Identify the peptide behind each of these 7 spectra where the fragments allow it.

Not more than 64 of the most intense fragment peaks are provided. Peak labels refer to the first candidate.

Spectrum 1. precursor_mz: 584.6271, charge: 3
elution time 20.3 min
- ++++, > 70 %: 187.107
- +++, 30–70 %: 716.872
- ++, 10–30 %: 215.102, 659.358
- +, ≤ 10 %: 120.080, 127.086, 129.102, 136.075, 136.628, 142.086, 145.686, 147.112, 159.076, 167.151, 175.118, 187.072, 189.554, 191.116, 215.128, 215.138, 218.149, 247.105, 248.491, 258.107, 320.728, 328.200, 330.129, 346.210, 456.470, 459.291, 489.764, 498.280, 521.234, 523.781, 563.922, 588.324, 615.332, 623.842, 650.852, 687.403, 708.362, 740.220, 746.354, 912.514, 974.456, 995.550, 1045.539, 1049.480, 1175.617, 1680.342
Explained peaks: none made
Potential peptides: unknown

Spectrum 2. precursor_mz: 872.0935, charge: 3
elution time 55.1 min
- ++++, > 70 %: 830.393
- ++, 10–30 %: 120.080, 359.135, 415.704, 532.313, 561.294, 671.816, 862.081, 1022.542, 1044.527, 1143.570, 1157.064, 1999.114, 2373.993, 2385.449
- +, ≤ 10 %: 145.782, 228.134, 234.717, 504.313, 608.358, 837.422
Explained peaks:
120.08: imm(F)
359.14: internal PM[+15.9949]N
415.70: y8++
532.31: b5-H2O
561.29: y5
830.39: y8
837.42: b8
1044.53: y10
1143.57: y11
Potential peptides:
  EPLPIGTEPM[+15.9949]NFEVTLPGDSAVER: weak

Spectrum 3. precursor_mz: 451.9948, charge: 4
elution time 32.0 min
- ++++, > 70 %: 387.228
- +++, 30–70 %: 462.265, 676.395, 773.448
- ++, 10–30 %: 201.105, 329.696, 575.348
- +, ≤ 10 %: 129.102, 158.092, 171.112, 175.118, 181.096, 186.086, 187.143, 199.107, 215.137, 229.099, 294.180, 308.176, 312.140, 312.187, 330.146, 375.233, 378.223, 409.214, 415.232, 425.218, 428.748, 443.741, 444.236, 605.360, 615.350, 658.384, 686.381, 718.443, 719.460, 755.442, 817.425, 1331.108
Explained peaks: none made
Potential peptides: unidentified

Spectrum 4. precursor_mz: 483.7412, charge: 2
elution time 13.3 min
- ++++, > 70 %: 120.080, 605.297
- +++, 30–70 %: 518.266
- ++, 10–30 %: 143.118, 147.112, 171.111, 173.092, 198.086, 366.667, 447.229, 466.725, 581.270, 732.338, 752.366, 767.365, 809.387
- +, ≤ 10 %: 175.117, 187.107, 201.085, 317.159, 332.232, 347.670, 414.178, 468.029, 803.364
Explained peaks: none made
Potential peptides: no peptide assigned

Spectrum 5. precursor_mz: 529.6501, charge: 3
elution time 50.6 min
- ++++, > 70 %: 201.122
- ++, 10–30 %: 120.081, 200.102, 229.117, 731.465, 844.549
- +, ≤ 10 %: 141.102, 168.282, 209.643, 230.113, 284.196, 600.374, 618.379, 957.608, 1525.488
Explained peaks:
200.10: internal AQ
201.12: a2
229.12: b2
230.11: internal QT
600.37: y5-H2O
618.38: y5
731.47: y6
844.55: y7
Potential peptides:
  DIAQTTLLIETLKK: strong
Calculated monoisotopic mass: 1585.9291 Da | Stretches of unproven order: D1-I2, A3-L7, E10-K14

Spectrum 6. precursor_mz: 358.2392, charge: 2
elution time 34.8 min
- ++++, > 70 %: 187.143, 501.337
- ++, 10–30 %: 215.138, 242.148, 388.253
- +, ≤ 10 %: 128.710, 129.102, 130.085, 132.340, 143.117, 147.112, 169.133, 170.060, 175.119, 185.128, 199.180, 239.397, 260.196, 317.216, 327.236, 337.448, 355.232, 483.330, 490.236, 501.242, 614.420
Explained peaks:
129.10: y1-H2O
130.09: y1-NH3
147.11: y1
185.13: internal LA
187.14: a2
215.14: b2
242.15: internal LAG
260.20: y2
317.22: y3
355.23: internal LLAG
388.25: y4
501.34: y5
614.42: y6
Potential peptides:
  TLLAGLK: very strong
Calculated monoisotopic mass: 714.4640 Da | Stretches of unproven order: none

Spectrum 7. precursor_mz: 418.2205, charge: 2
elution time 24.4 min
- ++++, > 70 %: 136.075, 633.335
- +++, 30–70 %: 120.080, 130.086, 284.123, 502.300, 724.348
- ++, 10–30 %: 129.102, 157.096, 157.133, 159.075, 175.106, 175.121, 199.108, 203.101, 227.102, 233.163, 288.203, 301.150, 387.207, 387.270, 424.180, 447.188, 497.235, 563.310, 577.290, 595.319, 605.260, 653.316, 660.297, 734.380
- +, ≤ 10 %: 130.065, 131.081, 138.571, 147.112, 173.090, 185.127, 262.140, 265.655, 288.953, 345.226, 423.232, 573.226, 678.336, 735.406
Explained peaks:
175.11: a2
175.12: y1
203.10: b2
288.20: y2
387.27: y3
447.19: internal TMDV
502.30: y4
633.34: y5
734.38: y6
Potential peptides:
  TTMDVIR: strong
Calculated monoisotopic mass: 834.4269 Da | Stretches of unproven order: none

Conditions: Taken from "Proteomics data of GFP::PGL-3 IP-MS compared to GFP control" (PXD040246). organism=Caenorhabditis elegans. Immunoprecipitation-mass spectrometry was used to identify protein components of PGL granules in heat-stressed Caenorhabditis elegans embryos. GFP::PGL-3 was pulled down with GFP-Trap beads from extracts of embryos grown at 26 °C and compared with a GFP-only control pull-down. The sample: material: embryos; treatment: heat stress (26 °C); extract: GFP-Trap immunoprecipitation. The protease here was trypsin. Note that the data were acquired on Orbitrap Exploris 480 with HCD fragmentation.